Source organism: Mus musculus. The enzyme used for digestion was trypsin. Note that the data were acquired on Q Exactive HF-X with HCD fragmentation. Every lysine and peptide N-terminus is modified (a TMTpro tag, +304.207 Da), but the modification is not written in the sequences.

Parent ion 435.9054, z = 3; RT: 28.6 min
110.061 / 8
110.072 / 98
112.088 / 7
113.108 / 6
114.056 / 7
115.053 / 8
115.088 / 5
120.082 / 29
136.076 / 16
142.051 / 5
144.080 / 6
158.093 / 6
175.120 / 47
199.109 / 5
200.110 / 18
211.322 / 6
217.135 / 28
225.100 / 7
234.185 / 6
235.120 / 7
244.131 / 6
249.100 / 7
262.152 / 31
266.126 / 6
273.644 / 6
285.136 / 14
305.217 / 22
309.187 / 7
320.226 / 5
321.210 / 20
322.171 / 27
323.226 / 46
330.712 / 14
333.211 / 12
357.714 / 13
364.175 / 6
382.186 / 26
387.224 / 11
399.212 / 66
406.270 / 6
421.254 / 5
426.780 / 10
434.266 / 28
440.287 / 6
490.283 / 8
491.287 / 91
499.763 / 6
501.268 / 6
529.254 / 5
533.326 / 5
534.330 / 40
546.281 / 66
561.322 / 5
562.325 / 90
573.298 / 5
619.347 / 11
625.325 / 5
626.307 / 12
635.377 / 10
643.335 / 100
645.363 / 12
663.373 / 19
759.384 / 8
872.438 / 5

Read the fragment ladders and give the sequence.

The precursor ion (m/z 435.9054, charge 3+) has a neutral mass of 1304.694 Da.

We read the y series from the C-terminus, starting from water plus a proton (19.018):
y1 175.120: +156.102 = R
y2 262.152: +87.032 = S
y3 399.212: +137.060 = H
y4 546.281: +147.069 = F
y5 643.335: +97.054 = P
y 872.438: +229.103 = possibly Q + T
Subtracting the last y ion from MH+: 433.26 = E with the terminal +304.21

b ladder as read from the N-terminus, with a proton (1.007) as the base:
b 562.325: +561.318 = possibly A + W, or E + Q, after taking off the terminal +304.21
b 663.373: +101.048 = T

Given the precursor mass, the b ion at 562.325 and the y ion at 872.438 break bonds that are 128.05 apart: possibly Q, or A + G

Together the steps give E<gap 128.05>TPFHSR, with each open stretch written as its mass.

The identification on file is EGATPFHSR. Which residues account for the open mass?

128.05 = GA (calculated 128.059)
Its calculated mass is 1304.680 Da, and the precursor gives 1304.694.

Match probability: 0.99
Ions assigned: 175.12 -> y1, 262.15 -> y2, 399.21 -> y3, 200.11 -> y3^2, 546.28 -> y4, 273.64 -> y4^2, 643.34 -> y5, 322.17 -> y5^2, 872.44 -> y8, 562.33 -> b3, 663.37 -> b4, 158.09 -> y1-NH3, 382.19 -> y3-NH3, 529.25 -> y4-NH3, 625.33 -> y5-H2O, 626.31 -> y5-NH3, 534.33 -> a3, 199.11 -> int. TP, 225.10 -> int. HS, 285.14 -> int. FH, 110.07 -> Imm-H, 112.09 -> Imm-R-NH3, 120.08 -> Imm-F, 305.22 -> cleaved tag